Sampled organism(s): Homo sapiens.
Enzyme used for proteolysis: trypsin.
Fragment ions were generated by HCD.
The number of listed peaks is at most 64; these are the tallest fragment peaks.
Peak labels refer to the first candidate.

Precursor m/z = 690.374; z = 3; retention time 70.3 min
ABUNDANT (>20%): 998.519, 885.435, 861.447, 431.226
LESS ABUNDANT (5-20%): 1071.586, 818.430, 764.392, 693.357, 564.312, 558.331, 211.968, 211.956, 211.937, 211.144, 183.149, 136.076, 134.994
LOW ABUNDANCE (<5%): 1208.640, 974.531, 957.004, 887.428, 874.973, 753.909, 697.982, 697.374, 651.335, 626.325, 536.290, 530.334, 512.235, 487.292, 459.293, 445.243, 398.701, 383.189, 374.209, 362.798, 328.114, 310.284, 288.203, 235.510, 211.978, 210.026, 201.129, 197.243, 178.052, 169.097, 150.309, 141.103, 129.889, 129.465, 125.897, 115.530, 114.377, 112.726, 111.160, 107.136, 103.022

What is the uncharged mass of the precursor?
2068.100 Da, i.e. (m/z − 1.00728) × 3.

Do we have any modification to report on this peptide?
No, none to report.

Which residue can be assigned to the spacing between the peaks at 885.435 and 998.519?
The residue matching the gap of 113.084 is leucine or isoleucine (L/I), residue mass 113.084.

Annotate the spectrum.
861.447 y7, 431.226 y7++, 998.519 b9, 885.435 b8, 183.149 internal PI-CO, 1071.586 y9, 558.331 b5, 764.392 y6, 693.357 y5, 136.076 imm. Y, 211.144 internal PI, 564.312 y4, 288.203 y2, 328.114 internal PDD, 169.097 b2, 487.292 internal PIYI, 974.531 y8, 445.243 b4, 536.290 y9++, 374.209 internal PIY, 530.334 a5, 141.103 a2, 651.335 internal PDDIPI

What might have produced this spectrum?
APIYIPDDIPIPAEFELR - secure, 99%